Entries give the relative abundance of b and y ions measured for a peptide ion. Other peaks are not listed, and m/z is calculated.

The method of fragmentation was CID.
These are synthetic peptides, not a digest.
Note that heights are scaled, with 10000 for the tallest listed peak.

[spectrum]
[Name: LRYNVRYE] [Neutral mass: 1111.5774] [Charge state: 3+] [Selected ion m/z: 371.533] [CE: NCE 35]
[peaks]
#1 135.5999;600 b2^2
#2 148.0604;1400 y1
#3 270.1924;1300 b2
#4 274.1530;1300 b4^2
#5 283.6503;600 y4^2
#6 311.1237;3701 y2
#7 323.6872;2700 b5^2
#8 340.6718;400 y5^2
#9 401.7378;6602 b6^2
#10 422.2034;2000 y6^2
#11 433.2558;600 b3
#12 467.2249;10000 y3
#13 483.2694;5498 b7^2
#14 500.2540;2400 y7^2
#15 547.2987;2800 b4
#16 566.2933;1600 y4

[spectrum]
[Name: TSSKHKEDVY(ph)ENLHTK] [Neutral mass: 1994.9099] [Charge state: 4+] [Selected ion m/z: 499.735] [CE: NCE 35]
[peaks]
#1 147.1128;200 y1
#2 189.0870;1000 b2
#3 193.1133;200 y3^2
#4 248.1605;1600 y2
#5 249.6554;1400 y4^2
#6 276.1190;100 b3
#7 306.6768;800 y5^2
#8 328.8111;100 y7^3
#9 335.1876;2000 b6^2
#10 338.1735;100 b9^3
#11 361.8339;400 y8^3
#12 371.1981;100 y6^2
#13 385.2194;2400 y3
#14 399.7089;1400 b7^2
#15 404.2140;400 b4
#16 419.1833;400 b10^3
#17 443.1904;200 y10^3
#18 457.2223;2200 b8^2
#19 462.1975;1000 b11^3
#20 485.8887;3201 y11^3
#21 492.7130;900 y7^2
#22 506.7565;500 b9^2
#23 531.5750;3000 y12^3
#24 537.9066;100 b13^3
#25 541.2729;400 b5
#26 542.2472;2100 y8^2
#27 574.2733;3101 y13^3
#28 583.5928;1500 b14^3
#29 599.7606;2500 y9^2
#30 603.2840;10000 y14^3
#31 612.3464;1100 y5
#32 617.2754;2400 b15^3
#33 628.2714;1300 b10^2
#34 632.2947;5298 y15^3
#35 664.2819;900 y10^2
#36 669.3679;200 b6
#37 692.7927;2200 b11^2
#38 728.3294;600 y11^2
#39 741.3890;2000 y6
#40 749.8141;3899 b12^2
#41 796.8589;1899 y12^2
#42 806.3561;1400 b13^2
#43 874.8856;100 b14^2
#44 984.4186;400 y7
#45 1012.5058;100 b9
#46 1083.4871;100 y8

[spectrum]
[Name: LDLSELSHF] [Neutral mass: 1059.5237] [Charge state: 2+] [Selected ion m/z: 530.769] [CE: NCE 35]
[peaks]
#1 166.0863;200 y1
#2 229.1183;100 b2
#3 390.1772;200 y3
#4 416.7136;100 y7^2
#5 448.2296;1801 b8^2
#6 474.2271;200 y8^2
#7 503.2613;10000 y4
#8 632.3038;200 y5
#9 719.3359;400 y6
#10 832.4199;500 y7
#11 895.4520;400 b8

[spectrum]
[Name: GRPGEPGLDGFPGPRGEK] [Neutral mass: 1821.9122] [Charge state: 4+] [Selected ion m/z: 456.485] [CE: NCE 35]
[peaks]
#1 214.1299;200 b2
#2 249.1270;600 b5^2
#3 297.6534;600 b6^2
#4 326.1641;1000 b7^2
#5 353.8455;300 y10^3
#6 370.7061;600 y7^2
#7 382.7061;5601 b8^2
#8 391.5401;1300 y11^3
#9 440.2196;2300 b9^2
#10 442.8982;10000 y13^3
#11 444.2403;700 y8^2
#12 468.7303;200 b10^2
#13 472.7511;3000 y9^2
#14 497.2467;3000 b5
#15 530.2645;5200 y10^2
#16 537.2705;500 y16^3
#17 542.2645;200 b11^2
#18 586.8066;700 y11^2
#19 615.3173;600 y12^2
#20 651.3209;500 b7
#21 663.8437;1200 y13^2

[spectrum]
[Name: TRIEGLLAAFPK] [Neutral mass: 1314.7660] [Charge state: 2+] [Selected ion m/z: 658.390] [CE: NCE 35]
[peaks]
#1 244.1656;2600 y2
#2 258.1561;100 b2
#3 391.2340;800 y3
#4 392.2398;200 b7^2
#5 427.7584;500 b8^2
#6 462.2711;400 y4
#7 463.2769;300 b9^2
#8 500.2827;1000 b4
#9 533.3082;500 y5
#10 536.8111;100 b10^2
#11 646.3923;300 y6
#12 670.3882;200 b6
#13 783.4723;600 b7
#14 816.4978;800 y8
#15 854.5094;900 b8
#16 925.5466;3301 b9
#17 945.5404;200 y9
#18 1058.6245;600 y10
#19 1072.6150;10000 b10

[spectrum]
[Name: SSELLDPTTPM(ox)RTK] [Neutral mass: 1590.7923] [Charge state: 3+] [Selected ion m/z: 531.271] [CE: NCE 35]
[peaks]
#1 175.0713;600 b2
#2 304.1139;900 b3
#3 324.6785;200 y5^2
#4 375.2024;100 y6^2
#5 417.1980;1200 b4
#6 474.2526;6802 y8^2
#7 588.3081;7500 y10^2
#8 645.3090;7998 b6
#9 648.3497;300 y5
#10 709.3714;10000 y12^2
#11 749.3975;200 y6
#12 752.8875;500 y13^2

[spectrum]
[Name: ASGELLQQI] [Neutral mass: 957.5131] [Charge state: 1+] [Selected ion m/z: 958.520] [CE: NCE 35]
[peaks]
#1 345.1405;100 b4
#2 388.2191;1000 y3
#3 458.2245;600 b5
#4 501.3031;800 y4
#5 571.3086;2700 b6
#6 614.3872;700 y5
#7 699.3672;5698 b7
#8 743.4298;100 y6
#9 800.4512;900 y7
#10 827.4258;10000 b8

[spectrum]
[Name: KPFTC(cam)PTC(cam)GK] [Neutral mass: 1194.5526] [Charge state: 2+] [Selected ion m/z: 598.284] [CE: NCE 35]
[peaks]
#1 204.1343;425 y2
#2 226.1550;1489 b2
#3 364.1649;1064 y3
#4 373.2234;638 b3
#5 465.2126;213 y4
#6 474.2711;638 b4
#7 485.7097;425 y8^2
#8 525.2308;3831 b9^2
#9 534.2361;10000 y9^2
#10 562.2654;4043 y5
#11 634.3018;1277 b5
#12 722.2960;2128 y6
#13 823.3437;5957 y7
#14 832.4022;851 b7
#15 970.4121;5532 y8
#16 992.4329;1277 b8
#17 1049.4543;1489 b9
#18 1067.4648;8086 y9

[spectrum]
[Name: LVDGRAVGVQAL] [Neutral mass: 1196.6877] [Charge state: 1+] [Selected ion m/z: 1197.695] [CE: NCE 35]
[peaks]
#1 541.3093;200 b5
#2 711.4148;200 b7
#3 867.5047;200 b9
#4 870.5156;10000 y9
#5 985.5425;200 y10
#6 995.5632;200 b10
#7 1066.6003;400 b11
#8 1084.6110;1500 y11

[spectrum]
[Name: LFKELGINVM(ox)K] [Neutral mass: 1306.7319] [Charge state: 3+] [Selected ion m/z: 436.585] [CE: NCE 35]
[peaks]
#1 147.1128;400 y1
#2 195.1310;100 b3^2
#3 197.1120;200 y3^2
#4 254.1334;900 y4^2
#5 259.6523;100 b4^2
#6 261.1598;1200 b2
#7 294.1482;600 y2
#8 310.6754;600 y5^2
#9 316.1943;600 b5^2
#10 339.1862;600 y6^2
#11 344.7050;800 b6^2
#12 389.2547;400 b3
#13 393.2166;2200 y3
#14 395.7282;600 y7^2
#15 401.2471;2200 b7^2
#16 458.2686;500 b8^2
#17 460.2495;600 y8^2
#18 507.2596;5898 y4
#19 518.2973;900 b4
#20 524.2970;10000 y9^2
#21 581.3204;600 b10^2
#22 597.8312;8599 y10^2
#23 620.3436;700 y5
#24 631.3813;800 b5
#25 677.3651;700 y6
#26 688.4028;2500 b6
#27 801.4869;500 b7
#28 919.4918;200 y8

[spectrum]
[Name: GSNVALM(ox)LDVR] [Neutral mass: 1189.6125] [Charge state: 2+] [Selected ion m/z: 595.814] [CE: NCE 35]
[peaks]
#1 175.1190;400 y1
#2 259.1037;1600 b3
#3 274.1874;2900 y2
#4 358.1721;2600 b4
#5 389.2143;1700 y3
#6 417.2311;100 y7^2
#7 429.2092;2300 b5
#8 466.7653;400 y8^2
#9 502.2984;2700 y4
#10 523.7868;1400 y9^2
#11 542.2933;1500 b6
#12 567.3028;1600 y10^2
#13 649.3338;3899 y5
#14 689.3287;900 b7
#15 762.4178;5601 y6
#16 802.4128;1000 b8
#17 833.4550;10000 y7
#18 917.4397;1899 b9
#19 932.5234;1100 y8
#20 1016.5081;1000 b10